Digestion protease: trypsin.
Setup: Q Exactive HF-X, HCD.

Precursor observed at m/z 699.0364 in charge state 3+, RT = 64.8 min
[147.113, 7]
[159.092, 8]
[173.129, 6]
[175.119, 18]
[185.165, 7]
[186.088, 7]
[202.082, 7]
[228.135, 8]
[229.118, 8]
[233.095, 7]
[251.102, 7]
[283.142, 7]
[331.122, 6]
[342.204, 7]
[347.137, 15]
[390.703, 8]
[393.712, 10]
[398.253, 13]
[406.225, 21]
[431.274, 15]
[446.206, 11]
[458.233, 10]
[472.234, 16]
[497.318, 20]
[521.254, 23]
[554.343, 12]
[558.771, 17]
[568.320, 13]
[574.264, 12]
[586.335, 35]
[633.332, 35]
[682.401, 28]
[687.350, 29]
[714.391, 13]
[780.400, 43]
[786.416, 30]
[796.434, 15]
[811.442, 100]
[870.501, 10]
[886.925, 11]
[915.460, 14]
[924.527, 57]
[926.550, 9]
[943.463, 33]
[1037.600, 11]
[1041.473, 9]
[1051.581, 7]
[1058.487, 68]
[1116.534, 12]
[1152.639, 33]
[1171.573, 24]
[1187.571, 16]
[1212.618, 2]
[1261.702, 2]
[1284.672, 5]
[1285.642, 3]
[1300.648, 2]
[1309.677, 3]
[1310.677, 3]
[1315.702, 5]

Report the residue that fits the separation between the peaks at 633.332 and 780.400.
The interval measures 147.068 and matches phenylalanine (F), residue mass 147.068.

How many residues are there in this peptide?
17 amino acid residues.

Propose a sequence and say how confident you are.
{"RLQVGQELIDYFSDRQK": "99%"}

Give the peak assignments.
y1 (147.113), int(GQ) (186.088), int(QV) (228.135), int(ID) (229.118), int(LID) (342.204), y6^2 (390.703), b3 (398.253), b7^2 (406.225), y3 (431.274), y7^2 (472.234), b4 (497.318), b5 (554.343), y5 (633.332), b6 (682.401), y6 (780.400), b7 (811.442), b8 (924.527), y7 (943.463), b9 (1037.600), y8-NH3 (1041.473), y8 (1058.487), b10 (1152.639), y9 (1171.573), y10 (1284.672), b11 (1315.702)

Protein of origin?
CLIP-associating protein 1 (Clasp1, Q80TV8), residues 20 to 36.

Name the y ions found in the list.
y1, y3, y5, y6, y7, y8, y9 and y10.

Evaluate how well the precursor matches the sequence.
The calculated value is m/z 699.0359, and the resulting error is +0.7 ppm.

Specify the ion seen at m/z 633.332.
The ion at m/z 633.332 is y5, corresponding to the last 5 residues (SDRQK), charge 1+.